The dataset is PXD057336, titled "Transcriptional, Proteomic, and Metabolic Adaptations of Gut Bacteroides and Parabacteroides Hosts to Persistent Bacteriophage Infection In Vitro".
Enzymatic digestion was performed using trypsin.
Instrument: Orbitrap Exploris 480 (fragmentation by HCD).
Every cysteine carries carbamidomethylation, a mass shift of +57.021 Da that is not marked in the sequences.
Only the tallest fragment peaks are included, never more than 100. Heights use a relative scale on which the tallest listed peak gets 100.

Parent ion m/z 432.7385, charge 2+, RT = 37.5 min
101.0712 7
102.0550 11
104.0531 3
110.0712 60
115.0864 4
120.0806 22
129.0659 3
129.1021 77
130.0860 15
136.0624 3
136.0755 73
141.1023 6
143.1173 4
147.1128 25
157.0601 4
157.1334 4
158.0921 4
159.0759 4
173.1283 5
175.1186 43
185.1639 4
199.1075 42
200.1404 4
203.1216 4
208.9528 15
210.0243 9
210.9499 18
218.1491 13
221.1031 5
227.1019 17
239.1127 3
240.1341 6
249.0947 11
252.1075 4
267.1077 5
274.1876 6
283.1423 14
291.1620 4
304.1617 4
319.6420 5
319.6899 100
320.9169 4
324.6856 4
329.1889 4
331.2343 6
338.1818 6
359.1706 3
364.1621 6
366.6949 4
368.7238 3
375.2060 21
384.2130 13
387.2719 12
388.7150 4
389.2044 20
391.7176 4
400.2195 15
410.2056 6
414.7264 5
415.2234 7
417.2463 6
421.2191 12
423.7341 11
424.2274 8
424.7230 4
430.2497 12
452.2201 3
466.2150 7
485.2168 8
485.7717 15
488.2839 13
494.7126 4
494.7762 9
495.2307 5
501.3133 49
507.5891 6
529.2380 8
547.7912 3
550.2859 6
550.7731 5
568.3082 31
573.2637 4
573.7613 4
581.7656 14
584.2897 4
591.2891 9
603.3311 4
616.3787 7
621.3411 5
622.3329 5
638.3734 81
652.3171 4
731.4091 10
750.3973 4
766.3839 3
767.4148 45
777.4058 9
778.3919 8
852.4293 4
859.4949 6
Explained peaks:
175.1186 y1
274.1876 y2
387.2719 y3
501.3133 y4
638.3734 y5
319.6899 y5²⁺
767.4148 y6
384.2130 y6²⁺
227.1019 b2
364.1621 b3
591.2891 b5
158.0921 y1-NH3
621.3411 y5-NH3
750.3973 y6-NH3
375.2060 y6-H2O²⁺
199.1075 a2
423.7341 prec-H2O²⁺
424.2274 prec-NH3²⁺
239.1127 EH-CO internal
252.1075 HN internal
267.1077 EH internal
102.0550 imm(E)
110.0712 imm(H)
Call: PEHNLVR (0.99)
Modified residues: none; Molecular formula: C37H61N13O11; Theoretical neutral mass: 863.4613 Da; Precursor error: +1.3 ppm; Bond coverage: 6 of 6; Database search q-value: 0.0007; Peptide ends: one end was not made by the enzyme; Order taken from the database: none